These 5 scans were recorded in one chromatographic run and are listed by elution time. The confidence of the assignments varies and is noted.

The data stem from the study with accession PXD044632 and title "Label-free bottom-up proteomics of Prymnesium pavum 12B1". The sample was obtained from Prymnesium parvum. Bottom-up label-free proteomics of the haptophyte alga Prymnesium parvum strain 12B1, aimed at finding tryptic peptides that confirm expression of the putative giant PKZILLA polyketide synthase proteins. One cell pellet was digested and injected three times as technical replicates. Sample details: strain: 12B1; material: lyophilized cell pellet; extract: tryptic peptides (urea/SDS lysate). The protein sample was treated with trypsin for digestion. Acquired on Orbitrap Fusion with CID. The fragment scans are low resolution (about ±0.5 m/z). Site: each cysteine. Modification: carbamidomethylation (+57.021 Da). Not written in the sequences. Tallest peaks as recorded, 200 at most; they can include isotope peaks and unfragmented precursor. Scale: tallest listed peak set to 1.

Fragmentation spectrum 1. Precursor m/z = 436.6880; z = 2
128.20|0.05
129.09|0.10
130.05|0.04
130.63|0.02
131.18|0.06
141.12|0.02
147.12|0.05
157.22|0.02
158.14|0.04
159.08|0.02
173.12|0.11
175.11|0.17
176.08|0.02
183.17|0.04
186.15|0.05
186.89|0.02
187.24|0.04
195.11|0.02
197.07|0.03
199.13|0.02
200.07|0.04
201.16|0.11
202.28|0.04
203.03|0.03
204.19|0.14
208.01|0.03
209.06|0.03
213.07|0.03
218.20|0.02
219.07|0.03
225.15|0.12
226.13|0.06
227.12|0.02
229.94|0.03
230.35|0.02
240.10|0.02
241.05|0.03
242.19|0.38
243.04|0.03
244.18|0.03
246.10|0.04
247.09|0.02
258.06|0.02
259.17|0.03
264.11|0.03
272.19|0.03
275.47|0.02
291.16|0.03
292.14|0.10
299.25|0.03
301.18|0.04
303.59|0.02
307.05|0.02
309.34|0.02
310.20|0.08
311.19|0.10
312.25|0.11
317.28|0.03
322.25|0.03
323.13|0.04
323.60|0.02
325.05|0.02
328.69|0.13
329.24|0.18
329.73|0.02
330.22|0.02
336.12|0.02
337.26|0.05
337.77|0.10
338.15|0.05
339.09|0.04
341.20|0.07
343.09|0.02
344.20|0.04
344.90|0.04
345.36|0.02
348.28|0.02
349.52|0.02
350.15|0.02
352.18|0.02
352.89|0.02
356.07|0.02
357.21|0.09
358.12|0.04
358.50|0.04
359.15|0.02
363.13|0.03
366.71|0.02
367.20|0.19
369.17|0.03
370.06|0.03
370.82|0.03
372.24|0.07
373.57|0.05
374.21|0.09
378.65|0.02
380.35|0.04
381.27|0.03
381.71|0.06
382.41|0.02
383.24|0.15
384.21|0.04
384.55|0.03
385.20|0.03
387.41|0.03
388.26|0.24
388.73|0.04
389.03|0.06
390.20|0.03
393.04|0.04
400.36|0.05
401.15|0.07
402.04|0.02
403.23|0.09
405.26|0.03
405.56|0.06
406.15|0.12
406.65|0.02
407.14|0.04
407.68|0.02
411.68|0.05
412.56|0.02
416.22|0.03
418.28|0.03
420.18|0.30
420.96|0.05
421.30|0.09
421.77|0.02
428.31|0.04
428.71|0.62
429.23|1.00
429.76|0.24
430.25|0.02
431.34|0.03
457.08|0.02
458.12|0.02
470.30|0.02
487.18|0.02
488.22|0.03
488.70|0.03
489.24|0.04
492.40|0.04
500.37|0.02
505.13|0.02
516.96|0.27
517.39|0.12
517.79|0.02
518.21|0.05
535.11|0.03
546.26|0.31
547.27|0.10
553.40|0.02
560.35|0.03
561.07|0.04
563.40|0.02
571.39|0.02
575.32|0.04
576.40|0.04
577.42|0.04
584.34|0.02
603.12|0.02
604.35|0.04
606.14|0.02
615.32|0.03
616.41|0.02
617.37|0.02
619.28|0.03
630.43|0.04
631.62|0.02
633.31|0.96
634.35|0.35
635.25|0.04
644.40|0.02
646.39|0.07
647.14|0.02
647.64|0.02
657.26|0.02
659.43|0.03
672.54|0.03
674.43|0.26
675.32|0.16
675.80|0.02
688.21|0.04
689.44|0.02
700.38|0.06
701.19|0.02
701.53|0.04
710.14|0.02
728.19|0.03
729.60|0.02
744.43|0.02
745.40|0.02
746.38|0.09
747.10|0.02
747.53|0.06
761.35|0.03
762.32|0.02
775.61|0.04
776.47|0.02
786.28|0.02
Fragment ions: -
Candidates: no peptide assigned

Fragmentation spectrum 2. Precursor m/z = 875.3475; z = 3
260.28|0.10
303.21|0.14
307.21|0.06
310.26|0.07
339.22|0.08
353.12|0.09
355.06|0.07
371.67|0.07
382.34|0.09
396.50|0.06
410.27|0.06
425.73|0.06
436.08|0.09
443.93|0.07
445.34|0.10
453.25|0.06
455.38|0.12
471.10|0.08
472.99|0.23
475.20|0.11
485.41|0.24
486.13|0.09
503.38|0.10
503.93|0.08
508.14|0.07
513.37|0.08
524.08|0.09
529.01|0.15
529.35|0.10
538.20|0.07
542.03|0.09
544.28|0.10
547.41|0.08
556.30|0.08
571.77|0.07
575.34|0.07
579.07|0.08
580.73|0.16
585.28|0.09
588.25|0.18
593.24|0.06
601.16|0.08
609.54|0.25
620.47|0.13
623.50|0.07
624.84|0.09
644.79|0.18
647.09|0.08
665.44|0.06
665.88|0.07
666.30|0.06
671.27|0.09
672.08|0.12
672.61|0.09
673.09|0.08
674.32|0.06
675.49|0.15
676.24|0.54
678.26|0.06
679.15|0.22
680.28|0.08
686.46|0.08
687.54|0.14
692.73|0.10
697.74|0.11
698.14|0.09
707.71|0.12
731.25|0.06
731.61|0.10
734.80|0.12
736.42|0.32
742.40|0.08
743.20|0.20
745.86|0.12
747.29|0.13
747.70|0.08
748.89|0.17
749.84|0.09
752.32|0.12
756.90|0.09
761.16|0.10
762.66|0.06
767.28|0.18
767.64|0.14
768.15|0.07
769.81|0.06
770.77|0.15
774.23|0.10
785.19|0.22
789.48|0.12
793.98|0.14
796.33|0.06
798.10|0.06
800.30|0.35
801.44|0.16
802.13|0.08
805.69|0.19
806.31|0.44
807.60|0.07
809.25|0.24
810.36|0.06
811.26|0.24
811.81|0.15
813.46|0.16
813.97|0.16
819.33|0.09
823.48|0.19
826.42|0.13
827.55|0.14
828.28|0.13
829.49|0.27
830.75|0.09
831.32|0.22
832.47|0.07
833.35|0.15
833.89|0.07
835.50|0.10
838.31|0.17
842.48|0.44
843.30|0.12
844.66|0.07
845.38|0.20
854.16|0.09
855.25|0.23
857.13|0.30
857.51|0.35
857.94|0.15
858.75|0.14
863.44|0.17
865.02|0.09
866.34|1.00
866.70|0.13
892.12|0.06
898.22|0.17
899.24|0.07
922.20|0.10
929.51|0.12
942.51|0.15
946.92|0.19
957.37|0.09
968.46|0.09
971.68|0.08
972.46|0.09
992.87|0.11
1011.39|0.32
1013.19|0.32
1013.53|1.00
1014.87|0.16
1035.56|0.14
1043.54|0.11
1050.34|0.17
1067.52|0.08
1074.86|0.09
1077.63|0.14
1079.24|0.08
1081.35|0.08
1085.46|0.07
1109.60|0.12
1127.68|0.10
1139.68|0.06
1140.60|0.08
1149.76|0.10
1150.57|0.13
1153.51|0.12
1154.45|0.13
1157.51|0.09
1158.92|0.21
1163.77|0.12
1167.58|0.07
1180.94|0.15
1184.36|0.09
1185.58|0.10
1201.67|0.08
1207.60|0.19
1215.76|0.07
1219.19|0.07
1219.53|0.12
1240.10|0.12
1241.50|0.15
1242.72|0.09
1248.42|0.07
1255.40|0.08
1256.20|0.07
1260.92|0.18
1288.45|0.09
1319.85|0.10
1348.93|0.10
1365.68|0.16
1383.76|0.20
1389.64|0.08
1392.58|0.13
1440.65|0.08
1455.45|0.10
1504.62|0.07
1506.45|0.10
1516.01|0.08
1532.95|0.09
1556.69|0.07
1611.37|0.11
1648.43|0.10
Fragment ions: 307.21 (y2 +CK), 436.08 (y3 +E), 666.30 (y5 +TE), 767.28 (y6 +T), 1011.39 (y8 +DE), 1140.60 (y9 +E), 1255.40 (y10 +D), 806.31 (y13^2 +PMQ), 827.55 (b7), 942.51 (b8 +D), 1013.53 (b9 +A), 1241.50 (b11 +PM), 743.20 (b13^2 +QD), 807.60 (b14^2 +E), 865.02 (b15^2 +D), 929.51 (b16^2 +E), 678.26 (b6-H2O), 676.24 (b12-H2O^2), 1256.20 (y10+i)
Candidates:
1) TSIHQEMDAPMQDEDETTEECK (confidence 70%)

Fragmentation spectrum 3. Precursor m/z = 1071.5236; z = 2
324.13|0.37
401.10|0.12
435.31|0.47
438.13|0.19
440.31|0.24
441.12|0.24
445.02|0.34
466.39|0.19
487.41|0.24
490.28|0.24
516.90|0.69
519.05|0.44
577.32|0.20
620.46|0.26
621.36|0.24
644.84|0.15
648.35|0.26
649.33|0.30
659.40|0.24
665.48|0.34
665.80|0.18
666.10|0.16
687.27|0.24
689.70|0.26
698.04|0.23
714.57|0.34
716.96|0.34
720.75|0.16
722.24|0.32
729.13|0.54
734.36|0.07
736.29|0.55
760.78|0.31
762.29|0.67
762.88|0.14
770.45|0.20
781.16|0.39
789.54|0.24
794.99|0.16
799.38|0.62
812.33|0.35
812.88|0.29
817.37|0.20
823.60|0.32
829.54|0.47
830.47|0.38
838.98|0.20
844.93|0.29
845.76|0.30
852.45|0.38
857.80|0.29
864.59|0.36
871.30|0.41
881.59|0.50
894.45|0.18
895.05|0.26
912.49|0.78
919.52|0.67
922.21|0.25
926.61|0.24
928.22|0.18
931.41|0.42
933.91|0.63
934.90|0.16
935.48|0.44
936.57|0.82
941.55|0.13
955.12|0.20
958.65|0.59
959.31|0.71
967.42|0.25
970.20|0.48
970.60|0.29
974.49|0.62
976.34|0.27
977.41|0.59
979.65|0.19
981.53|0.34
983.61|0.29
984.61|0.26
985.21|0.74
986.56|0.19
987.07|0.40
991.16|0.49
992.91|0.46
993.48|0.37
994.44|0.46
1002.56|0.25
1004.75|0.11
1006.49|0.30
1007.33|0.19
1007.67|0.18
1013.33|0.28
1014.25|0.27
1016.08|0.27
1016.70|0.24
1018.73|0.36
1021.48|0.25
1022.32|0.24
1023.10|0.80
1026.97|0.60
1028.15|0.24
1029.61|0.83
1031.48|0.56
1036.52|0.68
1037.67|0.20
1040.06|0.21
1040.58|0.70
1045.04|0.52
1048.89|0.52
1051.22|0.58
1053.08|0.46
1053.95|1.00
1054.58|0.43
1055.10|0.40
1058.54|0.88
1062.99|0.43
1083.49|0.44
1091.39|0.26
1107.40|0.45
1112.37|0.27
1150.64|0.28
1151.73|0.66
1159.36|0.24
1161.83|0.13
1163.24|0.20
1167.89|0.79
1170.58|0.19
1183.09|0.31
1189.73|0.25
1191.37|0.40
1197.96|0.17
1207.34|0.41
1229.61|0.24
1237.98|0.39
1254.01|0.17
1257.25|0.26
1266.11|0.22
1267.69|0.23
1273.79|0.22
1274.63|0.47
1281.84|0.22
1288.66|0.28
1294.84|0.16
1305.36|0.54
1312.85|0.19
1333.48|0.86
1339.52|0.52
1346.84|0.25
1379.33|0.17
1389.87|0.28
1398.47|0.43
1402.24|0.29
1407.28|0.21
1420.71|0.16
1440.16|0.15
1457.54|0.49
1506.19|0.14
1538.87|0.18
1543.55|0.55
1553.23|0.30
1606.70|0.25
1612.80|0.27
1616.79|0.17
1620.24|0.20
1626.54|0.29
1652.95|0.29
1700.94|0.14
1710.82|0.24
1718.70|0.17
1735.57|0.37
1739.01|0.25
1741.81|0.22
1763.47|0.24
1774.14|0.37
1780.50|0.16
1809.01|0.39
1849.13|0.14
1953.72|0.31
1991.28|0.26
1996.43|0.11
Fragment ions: -
Candidates: unknown

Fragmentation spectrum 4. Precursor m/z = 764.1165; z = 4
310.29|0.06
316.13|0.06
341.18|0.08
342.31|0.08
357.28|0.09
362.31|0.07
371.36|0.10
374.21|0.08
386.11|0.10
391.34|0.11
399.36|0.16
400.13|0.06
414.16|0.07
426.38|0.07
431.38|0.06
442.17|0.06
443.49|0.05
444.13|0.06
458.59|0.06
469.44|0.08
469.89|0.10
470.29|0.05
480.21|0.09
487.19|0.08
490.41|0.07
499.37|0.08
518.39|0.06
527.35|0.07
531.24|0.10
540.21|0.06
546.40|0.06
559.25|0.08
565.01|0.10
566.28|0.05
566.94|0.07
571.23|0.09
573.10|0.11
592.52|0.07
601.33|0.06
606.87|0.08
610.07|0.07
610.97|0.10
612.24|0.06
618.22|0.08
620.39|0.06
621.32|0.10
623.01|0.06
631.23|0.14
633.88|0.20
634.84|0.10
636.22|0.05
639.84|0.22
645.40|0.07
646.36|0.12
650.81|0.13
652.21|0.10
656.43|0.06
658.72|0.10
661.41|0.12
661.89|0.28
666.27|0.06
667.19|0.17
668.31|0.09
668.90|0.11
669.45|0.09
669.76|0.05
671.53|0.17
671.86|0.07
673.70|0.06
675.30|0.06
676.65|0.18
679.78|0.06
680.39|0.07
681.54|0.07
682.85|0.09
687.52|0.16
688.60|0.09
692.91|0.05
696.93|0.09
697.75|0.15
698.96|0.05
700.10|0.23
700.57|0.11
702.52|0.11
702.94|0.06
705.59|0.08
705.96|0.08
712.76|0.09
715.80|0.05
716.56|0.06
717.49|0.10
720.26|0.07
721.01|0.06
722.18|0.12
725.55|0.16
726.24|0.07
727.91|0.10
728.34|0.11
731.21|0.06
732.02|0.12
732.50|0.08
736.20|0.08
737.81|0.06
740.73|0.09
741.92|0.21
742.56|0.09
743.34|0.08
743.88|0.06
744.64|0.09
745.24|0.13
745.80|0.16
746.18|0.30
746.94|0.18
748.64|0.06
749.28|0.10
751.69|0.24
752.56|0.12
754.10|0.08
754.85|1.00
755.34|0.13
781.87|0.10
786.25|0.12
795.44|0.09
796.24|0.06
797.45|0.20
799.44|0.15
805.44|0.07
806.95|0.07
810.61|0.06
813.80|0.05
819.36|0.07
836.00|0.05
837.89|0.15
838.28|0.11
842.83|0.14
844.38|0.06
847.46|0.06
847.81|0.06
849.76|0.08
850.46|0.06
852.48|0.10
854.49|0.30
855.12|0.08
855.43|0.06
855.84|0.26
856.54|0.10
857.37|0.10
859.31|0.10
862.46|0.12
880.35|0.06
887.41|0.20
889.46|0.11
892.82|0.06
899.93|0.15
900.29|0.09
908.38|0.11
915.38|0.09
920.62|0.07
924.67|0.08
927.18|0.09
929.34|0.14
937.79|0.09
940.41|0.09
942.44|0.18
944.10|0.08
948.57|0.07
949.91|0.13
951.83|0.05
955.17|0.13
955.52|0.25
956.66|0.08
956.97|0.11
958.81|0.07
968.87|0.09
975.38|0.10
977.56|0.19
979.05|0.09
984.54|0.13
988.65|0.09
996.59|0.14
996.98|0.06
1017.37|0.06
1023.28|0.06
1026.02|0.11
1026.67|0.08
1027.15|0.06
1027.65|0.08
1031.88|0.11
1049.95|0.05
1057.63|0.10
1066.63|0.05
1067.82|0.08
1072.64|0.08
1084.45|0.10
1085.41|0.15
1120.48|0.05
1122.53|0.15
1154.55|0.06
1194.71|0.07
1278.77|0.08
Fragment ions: -
Candidates: unknown

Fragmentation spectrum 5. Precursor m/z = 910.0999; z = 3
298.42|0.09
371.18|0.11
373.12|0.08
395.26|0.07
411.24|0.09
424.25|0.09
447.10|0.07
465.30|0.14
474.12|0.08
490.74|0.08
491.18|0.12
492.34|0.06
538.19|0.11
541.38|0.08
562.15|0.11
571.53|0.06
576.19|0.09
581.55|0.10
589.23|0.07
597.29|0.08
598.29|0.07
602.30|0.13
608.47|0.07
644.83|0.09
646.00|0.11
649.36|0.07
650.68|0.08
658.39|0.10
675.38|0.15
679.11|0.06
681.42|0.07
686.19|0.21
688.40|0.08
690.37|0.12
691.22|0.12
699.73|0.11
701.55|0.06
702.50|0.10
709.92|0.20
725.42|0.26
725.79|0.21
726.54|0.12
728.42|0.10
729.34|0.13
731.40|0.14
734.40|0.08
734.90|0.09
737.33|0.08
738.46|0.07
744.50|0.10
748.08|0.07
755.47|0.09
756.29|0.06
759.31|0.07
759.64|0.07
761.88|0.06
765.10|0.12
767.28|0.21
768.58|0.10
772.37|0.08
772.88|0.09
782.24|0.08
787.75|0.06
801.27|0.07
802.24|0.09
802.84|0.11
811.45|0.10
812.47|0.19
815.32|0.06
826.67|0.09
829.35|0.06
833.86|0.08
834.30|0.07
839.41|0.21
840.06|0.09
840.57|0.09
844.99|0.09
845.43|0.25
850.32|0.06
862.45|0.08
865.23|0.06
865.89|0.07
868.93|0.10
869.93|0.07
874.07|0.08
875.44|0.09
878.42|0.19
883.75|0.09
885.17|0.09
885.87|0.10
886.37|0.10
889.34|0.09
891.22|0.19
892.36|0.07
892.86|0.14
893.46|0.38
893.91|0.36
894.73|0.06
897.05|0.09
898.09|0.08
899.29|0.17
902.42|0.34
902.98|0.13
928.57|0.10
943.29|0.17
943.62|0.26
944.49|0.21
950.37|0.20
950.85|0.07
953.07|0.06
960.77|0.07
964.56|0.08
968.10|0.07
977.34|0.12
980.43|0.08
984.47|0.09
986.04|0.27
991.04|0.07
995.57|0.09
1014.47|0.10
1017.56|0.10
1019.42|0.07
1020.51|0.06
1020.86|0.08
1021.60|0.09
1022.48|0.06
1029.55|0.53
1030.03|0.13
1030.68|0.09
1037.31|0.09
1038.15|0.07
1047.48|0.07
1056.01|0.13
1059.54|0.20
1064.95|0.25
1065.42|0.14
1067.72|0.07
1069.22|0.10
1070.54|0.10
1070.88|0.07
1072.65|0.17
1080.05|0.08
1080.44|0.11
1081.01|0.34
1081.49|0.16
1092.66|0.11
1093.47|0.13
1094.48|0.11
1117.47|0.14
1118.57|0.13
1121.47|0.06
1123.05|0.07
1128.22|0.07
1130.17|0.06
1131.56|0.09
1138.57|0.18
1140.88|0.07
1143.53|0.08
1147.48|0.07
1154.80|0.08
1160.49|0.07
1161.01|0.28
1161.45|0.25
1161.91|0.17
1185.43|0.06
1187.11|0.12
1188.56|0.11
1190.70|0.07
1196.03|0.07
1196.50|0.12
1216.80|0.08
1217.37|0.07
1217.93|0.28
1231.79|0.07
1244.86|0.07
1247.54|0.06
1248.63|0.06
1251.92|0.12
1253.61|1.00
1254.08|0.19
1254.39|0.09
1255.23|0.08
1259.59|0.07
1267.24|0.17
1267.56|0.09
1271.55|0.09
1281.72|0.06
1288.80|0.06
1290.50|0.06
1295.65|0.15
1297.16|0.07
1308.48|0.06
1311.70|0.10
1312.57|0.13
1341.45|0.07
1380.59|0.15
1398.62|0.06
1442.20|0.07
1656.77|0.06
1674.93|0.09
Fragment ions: -
Candidates: no confident match